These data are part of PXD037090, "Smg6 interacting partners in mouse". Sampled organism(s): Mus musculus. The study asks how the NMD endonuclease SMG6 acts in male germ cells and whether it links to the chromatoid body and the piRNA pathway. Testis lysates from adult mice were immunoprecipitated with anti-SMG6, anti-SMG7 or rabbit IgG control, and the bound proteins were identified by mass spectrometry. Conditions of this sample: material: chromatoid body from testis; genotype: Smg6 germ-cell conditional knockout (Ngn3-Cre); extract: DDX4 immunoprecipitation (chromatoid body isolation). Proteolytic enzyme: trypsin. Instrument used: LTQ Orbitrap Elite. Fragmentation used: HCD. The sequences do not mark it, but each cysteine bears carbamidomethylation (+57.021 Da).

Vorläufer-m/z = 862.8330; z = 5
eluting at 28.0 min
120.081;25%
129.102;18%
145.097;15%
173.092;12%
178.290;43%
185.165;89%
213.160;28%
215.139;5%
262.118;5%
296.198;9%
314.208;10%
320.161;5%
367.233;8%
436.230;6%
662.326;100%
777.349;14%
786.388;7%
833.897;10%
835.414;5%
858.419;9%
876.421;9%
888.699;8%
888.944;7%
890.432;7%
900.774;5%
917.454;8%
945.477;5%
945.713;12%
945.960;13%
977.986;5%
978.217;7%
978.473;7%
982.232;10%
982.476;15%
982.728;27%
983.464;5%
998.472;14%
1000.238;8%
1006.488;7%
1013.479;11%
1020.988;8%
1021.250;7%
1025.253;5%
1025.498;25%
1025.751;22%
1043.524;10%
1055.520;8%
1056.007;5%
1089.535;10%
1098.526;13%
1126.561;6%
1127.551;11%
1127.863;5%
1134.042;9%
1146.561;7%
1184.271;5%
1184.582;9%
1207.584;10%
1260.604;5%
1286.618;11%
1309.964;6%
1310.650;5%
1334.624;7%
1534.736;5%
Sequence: VITAFNDGLNHLDSLKGTFASLSELHCDKLHVDPENFR, fairly high, 90%
Matched intensity: 56%
Bonds covered: 17 of 37
Peak identities:
436.230 y3+
662.326 y5+
777.349 y6+
876.421 y7+
1013.479 y8+
1126.561 y9+
833.897 y13++
890.432 y14++
998.472 y16++
1098.526 y18++
1134.042 y19++
1207.584 y20++
1286.618 y22++
900.774 y23+++
1043.524 y27+++
213.160 b2+
314.208 b3+
858.419 y7-H2O+
1089.535 y18-H2O++
296.198 b3-H2O+
367.233 b4-H2O+
185.165 a2+
145.097 int TA-CO
173.092 int TA
215.139 int IT
262.118 int FN
320.161 int TAF
120.081 Imm-F